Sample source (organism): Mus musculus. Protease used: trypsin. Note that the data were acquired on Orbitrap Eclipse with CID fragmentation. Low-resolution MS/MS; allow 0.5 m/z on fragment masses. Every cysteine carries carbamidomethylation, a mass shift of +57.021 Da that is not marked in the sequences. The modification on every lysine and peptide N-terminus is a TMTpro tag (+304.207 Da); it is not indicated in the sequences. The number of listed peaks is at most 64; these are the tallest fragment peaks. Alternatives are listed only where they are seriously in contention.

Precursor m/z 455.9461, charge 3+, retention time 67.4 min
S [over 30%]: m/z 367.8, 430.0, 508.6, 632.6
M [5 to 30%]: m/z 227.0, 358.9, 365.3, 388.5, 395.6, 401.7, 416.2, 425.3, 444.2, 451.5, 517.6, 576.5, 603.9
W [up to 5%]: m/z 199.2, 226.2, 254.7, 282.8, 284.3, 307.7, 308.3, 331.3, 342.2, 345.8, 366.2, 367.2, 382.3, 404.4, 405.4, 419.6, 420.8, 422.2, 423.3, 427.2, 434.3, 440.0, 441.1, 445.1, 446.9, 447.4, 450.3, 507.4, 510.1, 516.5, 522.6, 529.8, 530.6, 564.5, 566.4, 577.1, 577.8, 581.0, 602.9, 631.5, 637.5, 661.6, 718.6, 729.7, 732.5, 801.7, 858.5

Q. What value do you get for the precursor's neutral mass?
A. It comes to 1364.816 Da, via (m/z − 1.00728) × 3.

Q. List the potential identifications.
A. VLDPEGK (99%)

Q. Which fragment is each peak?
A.
632.6,b3
367.8,y4(2+)
508.6,y2
430.0,b5(2+)
358.9,y4-H2O(2+)
365.3,b4(2+)
451.5,y1
517.6,b2
637.5,y3
404.4,b1
729.7,b4